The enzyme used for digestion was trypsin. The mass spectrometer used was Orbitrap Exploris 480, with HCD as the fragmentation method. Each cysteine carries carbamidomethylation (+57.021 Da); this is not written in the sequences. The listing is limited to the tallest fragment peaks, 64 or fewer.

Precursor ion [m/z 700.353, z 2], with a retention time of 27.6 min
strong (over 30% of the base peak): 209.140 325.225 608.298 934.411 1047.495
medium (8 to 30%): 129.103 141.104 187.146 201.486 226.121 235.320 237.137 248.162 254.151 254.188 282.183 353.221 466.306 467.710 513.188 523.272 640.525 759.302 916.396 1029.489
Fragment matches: 248.16 y2, 523.27 y5, 934.41 y9, 467.71 y9++, 1047.50 y10, 608.30 y12++, 254.15 b3, 353.22 b4, 466.31 b5, 129.10 y1-H2O, 916.40 y9-H2O, 1029.49 y10-H2O, 325.23 a4, 282.18 LS(-h2o)V internal
Likeliest peptide: ALS(-h2o)VLGCGHTSSTK
Probability: 0.40